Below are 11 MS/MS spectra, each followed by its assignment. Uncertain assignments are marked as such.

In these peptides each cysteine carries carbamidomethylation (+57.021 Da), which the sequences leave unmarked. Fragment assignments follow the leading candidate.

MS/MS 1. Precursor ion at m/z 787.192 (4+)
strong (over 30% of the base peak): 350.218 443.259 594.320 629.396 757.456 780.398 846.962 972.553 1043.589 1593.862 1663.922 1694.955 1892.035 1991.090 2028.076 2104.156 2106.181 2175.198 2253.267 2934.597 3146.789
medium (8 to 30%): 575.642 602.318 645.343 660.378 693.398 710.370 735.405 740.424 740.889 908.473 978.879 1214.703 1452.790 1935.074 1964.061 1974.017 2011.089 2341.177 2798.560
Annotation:
* 629.396 = y5
* 757.456 = y6
* 443.259 = y7^2
* 972.553 = y8
* 1043.589 = y9
* 2011.089 = y18
* 350.218 = b3
* 693.398 = b12^2
* 740.424 = y6-NH3
* 2106.181 = y19-H2O
Hits:
1. VLHM(ox)LDAILLHIEGHLQ(-nh3)GLASQQQIQIK (doubtful)
2. VLHMLDAILLH(ox)IEGHLQ(-nh3)GLASQQQIQIK (doubtful)

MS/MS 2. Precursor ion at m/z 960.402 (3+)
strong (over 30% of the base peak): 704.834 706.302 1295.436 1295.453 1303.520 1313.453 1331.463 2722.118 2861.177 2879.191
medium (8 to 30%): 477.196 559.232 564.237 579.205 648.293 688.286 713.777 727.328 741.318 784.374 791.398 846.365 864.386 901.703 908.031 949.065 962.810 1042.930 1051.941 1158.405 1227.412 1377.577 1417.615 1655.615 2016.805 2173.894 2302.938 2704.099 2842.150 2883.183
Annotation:
* 579.205 = y9^2
* 1313.453 = y11
* 713.777 = y12^2
* 1051.941 = y18^2
* 2173.894 = y19
* 559.232 = b6
* 706.302 = b7
* 864.386 = b9
* 1227.412 = y10-NH3
* 1295.453 = y11-H2O
* 1042.930 = y18-H2O^2
* 2302.938 = y20-H2O
* 1303.520 = y23-H2O^2
* 2704.099 = y24-NH3
* 688.286 = b7-H2O
* 846.365 = b9-H2O
* 2879.191 = precursor
* 477.196 = internal PTYD
Hits:
1. ASPTSDFASPTYDLIS(-h2o)SGCCQDETCK (doubtful)
2. ASPTSDFASPTYDLISS(-h2o)GCCQDETCK (doubtful)

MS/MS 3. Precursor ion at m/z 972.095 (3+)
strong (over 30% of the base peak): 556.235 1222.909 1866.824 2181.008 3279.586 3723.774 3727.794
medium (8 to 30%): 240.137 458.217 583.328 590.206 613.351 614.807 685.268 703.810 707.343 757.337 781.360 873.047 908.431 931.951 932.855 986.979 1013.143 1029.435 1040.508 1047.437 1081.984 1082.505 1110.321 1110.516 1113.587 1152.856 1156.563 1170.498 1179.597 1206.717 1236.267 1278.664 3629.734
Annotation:
* 458.217 = y8^2
* 1866.824 = y16
* 1170.498 = y20^2
* 1047.437 = b11
* 1081.984 = y19-NH3^2
* 556.235 = b7-H2O
* 1029.435 = b11-H2O
Hits:
1. SGDGGTVCALEFAVQMSCQSCVDAVHK as its M+1 isotope (tentative)

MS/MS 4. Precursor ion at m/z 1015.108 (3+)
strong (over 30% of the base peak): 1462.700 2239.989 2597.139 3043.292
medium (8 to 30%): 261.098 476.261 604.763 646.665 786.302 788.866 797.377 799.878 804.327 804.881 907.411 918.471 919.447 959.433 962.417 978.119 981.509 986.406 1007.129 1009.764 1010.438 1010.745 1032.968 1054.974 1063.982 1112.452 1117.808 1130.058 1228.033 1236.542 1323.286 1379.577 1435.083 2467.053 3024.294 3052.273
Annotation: nothing assigned
Hits: no reliable match

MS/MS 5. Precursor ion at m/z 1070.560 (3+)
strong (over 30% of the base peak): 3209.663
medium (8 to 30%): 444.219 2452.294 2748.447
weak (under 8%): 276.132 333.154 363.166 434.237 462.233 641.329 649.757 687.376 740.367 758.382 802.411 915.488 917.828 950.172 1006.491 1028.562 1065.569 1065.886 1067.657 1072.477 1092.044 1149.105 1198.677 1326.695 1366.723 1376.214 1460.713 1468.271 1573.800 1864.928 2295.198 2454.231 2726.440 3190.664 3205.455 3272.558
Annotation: nothing assigned
Hits: no reliable match

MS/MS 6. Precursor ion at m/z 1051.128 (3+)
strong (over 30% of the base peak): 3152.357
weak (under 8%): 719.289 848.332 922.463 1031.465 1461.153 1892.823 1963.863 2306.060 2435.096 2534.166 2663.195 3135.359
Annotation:
* 922.463 = y7
* 1031.465 = y18^2
* 2306.060 = y20
* 2435.096 = y21
* 2534.166 = y22
* 2663.195 = y23
* 1461.153 = y25^2
Hits:
1. M(ox)T(-h2o)EEEVEMLVAGHEDSNGCINYEELVR (doubtful)

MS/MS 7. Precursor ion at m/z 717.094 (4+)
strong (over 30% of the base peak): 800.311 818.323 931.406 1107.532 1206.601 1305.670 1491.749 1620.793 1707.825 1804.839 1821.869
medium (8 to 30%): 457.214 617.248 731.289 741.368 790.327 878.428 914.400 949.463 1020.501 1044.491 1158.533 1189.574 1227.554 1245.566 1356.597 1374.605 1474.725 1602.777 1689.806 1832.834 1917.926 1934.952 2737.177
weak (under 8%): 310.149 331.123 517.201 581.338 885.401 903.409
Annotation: nothing assigned
Hits: none found

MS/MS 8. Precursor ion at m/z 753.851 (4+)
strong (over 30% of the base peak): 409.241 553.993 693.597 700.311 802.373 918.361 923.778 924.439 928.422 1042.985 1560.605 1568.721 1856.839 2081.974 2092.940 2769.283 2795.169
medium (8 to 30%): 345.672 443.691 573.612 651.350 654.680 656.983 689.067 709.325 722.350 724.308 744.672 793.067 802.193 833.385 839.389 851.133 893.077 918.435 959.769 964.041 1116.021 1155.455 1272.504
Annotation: nothing assigned
Hits: unidentified

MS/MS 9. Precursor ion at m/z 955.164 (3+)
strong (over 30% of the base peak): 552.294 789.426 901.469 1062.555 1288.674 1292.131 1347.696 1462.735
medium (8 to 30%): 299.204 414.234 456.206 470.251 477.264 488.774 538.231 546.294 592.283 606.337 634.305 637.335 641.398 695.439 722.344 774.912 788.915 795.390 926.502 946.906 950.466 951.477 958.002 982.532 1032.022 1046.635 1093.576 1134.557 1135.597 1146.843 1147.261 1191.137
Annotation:
* 477.264 = y4
* 592.283 = y5
* 950.466 = y9
* 1288.674 = y13
* 299.204 = b3
* 414.234 = b4
* 982.532 = b11
* 1347.696 = b14
* 1462.735 = b15
* 1032.022 = y21-H2O^2
Hits:
1. KVADALANAAGHLDDLPGALSALSDLHAH (fairly confident)

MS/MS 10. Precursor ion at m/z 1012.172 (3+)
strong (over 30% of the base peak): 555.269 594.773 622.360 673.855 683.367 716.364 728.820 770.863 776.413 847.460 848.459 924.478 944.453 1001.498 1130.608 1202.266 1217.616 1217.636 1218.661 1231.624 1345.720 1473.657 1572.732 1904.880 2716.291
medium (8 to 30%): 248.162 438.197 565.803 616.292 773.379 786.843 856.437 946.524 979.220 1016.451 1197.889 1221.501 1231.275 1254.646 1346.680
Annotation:
* 248.162 = y2
* 776.413 = y8
* 847.460 = y9
* 946.524 = y10
* 1130.608 = y12
* 565.803 = y12^2
* 1217.636 = y13
* 1345.720 = y14
* 856.437 = b8
* 1904.880 = b18
* 2716.291 = b27
* 1001.498 = y21-NH3^2
* 622.360 = b6-H2O
* 1473.657 = b14-H2O
* 1572.732 = b15-H2O
* 848.459 = y9 isotope
Hits:
1. LSTPLQTN(deam)CTASESVVQSPSVATTASPATK (tentative)
2. LSTPLQTNCTASESVVQ(deam)SPSVATTASPATK (doubtful)
3. LSTPLQ(deam)TNCTASESVVQSPSVATTASPATK (doubtful)

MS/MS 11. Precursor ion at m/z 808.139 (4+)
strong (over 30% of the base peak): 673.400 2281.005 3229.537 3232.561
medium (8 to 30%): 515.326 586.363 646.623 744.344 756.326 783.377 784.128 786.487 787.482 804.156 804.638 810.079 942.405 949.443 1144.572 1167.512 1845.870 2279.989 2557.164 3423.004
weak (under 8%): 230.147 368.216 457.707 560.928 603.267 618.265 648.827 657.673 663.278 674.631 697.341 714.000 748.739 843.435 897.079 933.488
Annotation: nothing assigned
Hits: no confident match

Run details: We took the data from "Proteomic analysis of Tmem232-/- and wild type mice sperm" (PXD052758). Source organism: Mus musculus. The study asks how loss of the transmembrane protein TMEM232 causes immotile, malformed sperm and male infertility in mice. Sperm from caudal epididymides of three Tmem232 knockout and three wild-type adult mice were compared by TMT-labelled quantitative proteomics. Digestion enzyme: trypsin. Source instrument: timsTOF Pro. Multiply charged fragments may be listed at their singly charged m/z, since the data were charge-deconvoluted.